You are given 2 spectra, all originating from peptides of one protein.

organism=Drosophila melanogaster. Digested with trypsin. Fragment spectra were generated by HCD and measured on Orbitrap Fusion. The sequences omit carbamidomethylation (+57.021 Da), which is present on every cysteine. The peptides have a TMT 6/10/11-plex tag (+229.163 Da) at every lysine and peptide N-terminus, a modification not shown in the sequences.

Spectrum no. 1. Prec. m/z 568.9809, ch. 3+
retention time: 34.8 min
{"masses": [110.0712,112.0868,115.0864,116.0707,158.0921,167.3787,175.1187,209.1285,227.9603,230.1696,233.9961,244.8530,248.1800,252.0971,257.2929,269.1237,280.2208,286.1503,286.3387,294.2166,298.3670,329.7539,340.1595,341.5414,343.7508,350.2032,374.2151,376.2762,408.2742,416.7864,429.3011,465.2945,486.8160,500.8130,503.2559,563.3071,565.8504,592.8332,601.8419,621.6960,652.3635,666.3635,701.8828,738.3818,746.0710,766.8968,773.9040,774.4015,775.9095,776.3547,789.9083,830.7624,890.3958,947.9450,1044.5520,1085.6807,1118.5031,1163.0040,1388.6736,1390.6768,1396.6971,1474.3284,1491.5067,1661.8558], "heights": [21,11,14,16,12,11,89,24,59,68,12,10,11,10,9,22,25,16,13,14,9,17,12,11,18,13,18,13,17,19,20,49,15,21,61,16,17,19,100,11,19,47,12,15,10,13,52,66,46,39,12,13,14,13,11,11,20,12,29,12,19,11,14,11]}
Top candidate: KVQ(deam)NASDEAQR (confidence 98%)
Explained peaks: y1 +R at 175.1187, y3 +AQ at 374.2151, y4 +E at 503.2559, y7 +ASD at 776.3547, y8 +N at 890.3958, y10 +VQ(deam) at 1118.5031, b1++ +K at 294.2166, b2++ +V at 343.7508, b3++ +Q(deam) at 408.2742, b4++ +N at 465.2945, b5++ +A at 500.8130, b7++ +SD at 601.8419, b8++ +E at 666.3635, b9++ +A at 701.8828, y1-NH3 at 158.0921, y2-NH3 at 286.1503, b7-H2O++ at 592.8332, precursor-NH3+++ at 563.3071, Imm-R-NH3 at 112.0868, intact tag at 230.1696

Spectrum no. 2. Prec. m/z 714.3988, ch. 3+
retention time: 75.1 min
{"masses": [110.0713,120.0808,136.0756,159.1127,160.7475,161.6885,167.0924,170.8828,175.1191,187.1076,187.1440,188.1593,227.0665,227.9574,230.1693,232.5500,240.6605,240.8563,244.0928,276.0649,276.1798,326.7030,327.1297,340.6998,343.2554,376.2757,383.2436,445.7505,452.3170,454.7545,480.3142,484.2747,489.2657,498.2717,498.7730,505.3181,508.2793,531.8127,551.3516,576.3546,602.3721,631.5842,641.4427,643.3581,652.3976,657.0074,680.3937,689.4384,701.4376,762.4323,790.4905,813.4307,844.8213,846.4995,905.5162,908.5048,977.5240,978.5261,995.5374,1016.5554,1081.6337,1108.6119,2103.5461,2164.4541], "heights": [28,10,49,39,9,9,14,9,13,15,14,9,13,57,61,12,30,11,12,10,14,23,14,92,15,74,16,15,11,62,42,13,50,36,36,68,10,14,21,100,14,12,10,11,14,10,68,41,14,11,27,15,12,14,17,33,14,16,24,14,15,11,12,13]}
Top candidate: LHAEIDSLQDTLAEK (confidence 99%)
Explained peaks: y1 +K at 376.2757, y2 +E at 505.3181, y3 +A at 576.3546, y4 +L at 689.4384, y5 +T at 790.4905, y6 +D at 905.5162, b1 +L at 343.2554, b2 +H at 480.3142, b2++ at 240.6605, b3 +A at 551.3516, b3++ at 276.1798, b4 +E at 680.3937, b4++ at 340.6998, b6 +ID at 908.5048, b6++ at 454.7545, b7 +S at 995.5374, b7++ at 498.2717, b8 +L at 1108.6119, y7-NH3 at 1016.5554, b6-H2O++ at 445.7505, b7-H2O at 977.5240, b7-H2O++ at 489.2657, a2 at 452.3170, a4 at 652.3976, internal QD at 244.0928, Imm-H at 110.0713, intact tag at 230.1693, b7++ isotope at 498.7730, b7-H2O isotope at 978.5261

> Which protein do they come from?
non-specific serine/threonine protein kinase (sti, M9PI41).